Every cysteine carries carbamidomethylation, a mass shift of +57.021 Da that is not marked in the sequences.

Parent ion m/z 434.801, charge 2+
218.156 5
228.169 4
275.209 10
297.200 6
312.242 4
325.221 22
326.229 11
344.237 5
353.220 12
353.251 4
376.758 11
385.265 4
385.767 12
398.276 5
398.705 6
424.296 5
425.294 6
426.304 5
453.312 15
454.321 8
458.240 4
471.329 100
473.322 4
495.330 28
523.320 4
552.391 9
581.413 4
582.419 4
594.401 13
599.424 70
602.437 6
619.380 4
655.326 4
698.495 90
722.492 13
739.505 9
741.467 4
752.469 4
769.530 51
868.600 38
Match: VAVKPVKK, very high, 99%
Modified residues: none
Chemical formula: C41H77N11O9
Monoisotopic mass: 867.5906 Da
Explained intensity: 74%
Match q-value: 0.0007
Species: Caulobacter vibrioides
Annotated peaks: y2+ (275.21); y4+ (471.33); y5+ (599.42); y6+ (698.50); y7+ (769.53); y7++ (385.27); b4+ (398.28); b5+ (495.33); b6+ (594.40); b7+ (722.49); y7-NH3++ (376.76); precursor+ (868.60); internal VK (228.17); internal VKP (325.22); internal VKPV (424.30)

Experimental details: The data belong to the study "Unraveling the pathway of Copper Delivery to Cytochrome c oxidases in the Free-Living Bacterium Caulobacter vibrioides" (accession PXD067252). Source organism: Caulobacter vibrioides NA1000. The sample: strain: NA1000; material: whole cells. Protease used: trypsin. Measurements were performed with timsTOF Pro as the instrument.